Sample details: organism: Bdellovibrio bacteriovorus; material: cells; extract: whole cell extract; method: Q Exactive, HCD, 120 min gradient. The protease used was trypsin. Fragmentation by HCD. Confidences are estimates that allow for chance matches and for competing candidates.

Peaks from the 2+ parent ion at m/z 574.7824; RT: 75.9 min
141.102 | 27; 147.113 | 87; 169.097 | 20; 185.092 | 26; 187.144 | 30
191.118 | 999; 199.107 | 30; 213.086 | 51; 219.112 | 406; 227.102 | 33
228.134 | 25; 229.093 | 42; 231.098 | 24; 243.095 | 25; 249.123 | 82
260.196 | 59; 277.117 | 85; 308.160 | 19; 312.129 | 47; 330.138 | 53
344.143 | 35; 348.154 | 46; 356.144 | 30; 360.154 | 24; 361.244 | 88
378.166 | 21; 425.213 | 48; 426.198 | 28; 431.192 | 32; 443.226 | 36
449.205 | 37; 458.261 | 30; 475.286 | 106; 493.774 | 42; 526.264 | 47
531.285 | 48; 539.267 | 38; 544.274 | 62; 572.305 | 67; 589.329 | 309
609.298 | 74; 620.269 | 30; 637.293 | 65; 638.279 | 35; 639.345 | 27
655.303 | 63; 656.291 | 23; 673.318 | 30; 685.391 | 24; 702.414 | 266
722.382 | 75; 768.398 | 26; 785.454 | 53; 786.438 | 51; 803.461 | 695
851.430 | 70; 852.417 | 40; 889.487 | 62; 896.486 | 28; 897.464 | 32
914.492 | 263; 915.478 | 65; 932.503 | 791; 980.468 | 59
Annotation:
141.102 → a2
169.097 → b2
539.267 → y9^2+
609.298 → y5
722.382 → y6
851.430 → y7
980.468 → y8
Peptide call: APEELGFTER
Estimated confidence: probable
Molecular formula: C50H77N13O18 | Calculated mass: 1147.5510 Da | Share of listed intensity explained: 6% | Bond coverage: 5 of 9 | Protein match: Lipoprotein (Bd1400, Q6MN61) | Order not shown by the fragments: G6-R10